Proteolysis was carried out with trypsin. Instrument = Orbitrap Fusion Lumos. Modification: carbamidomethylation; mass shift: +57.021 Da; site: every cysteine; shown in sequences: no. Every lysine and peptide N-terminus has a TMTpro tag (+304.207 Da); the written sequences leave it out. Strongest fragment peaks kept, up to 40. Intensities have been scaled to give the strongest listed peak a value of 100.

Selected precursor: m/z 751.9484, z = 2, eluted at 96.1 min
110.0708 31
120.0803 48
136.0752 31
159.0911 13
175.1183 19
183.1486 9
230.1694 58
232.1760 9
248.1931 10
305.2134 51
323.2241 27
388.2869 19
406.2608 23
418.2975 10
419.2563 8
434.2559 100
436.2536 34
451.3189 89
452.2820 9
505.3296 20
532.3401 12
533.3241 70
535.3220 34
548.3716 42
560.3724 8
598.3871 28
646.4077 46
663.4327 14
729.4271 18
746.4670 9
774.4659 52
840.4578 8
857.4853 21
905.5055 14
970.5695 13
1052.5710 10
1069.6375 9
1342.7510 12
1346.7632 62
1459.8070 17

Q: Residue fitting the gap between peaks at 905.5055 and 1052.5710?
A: gap=147.0655; residue=phenylalanine (F); residue mass=147.0684

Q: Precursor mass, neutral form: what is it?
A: 1501.882 Da, the result of (m/z minus 1.00728) times 2.

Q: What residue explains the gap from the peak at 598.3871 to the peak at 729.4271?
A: Gap 131.0400: methionine (M), residue mass 131.0405.

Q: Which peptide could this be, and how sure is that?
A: EVIQMFK
P(correct): 99%

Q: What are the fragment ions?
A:
  120.0803 immonium F
  305.2134 whole tag
  406.2608 a1
  434.2559 b1
  451.3189 y1
  505.3296 a2
  533.3241 b2
  535.3220 y6(2+)
  598.3871 y2
  646.4077 b3
  729.4271 y3
  746.4670 a4
  774.4659 b4
  840.4578 y4-NH3
  857.4853 y4
  905.5055 b5
  970.5695 y5
  1052.5710 b6
  1069.6375 y6

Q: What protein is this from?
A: Beta-galactosidase (Glb1, P23780), residues 353 to 359 (other genes whose proteins hold it: 2).

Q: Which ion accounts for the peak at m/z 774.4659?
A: Peak m/z 774.4659 -> b4: the first 4 residues (EVIQ), charge 1+.

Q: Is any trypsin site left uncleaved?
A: Missed sites: 0.